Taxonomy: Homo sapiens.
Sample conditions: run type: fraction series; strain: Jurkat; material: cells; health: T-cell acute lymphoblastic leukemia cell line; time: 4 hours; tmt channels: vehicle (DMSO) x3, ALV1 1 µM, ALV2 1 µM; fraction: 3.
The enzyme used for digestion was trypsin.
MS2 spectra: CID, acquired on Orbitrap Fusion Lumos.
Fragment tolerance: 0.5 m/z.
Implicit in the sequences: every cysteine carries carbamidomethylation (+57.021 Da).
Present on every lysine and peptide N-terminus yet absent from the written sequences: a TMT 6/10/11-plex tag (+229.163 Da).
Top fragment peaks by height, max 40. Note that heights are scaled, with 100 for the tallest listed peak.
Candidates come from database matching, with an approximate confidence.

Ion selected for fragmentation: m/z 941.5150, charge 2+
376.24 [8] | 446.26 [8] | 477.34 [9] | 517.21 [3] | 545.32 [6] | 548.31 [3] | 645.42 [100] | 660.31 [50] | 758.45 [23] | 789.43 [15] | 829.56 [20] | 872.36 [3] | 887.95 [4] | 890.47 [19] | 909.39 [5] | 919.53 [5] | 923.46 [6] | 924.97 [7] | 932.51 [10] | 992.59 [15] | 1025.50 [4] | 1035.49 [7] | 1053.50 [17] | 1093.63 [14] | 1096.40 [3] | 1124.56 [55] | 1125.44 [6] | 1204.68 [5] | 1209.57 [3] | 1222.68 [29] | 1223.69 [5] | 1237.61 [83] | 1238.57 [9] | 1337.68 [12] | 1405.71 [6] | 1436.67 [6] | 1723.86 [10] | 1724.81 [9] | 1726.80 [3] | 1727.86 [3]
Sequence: SEVDETYALPATK, 0.99
Modified residues: only the fixed ones
Chemical formula: C78[13C]8H138N16[15N]2O28
Calculated monoisotopic mass: 1881.0137 Da
Cleavages seen: 11 of 12
Protein: Host cell factor 2 (HCFC2, Q9Y5Z7)
Species: Homo sapiens
Order not fixed by the main ion series: S1-E2
Explained peaks: y4 645.42, b9 1237.61, b8 1124.56, b4 660.31, y9 1222.68, y5 758.45, y6 829.56, b6 890.47, b7 1053.50, b5 789.43, y7 992.59, y8 1093.63, y10 1337.68, prec-H2O++ 932.51, y2 477.34, b9 isotope 1238.57, y1 376.24, b2 446.26, b7-H2O 1035.49, b3 545.32, b8 isotope 1125.44, y11 1436.67, b11 1405.71, y9 isotope 1223.69, y9-H2O 1204.68, a7 1025.50, a9 1209.57, b6-H2O 872.36, y3 548.31, a3 517.21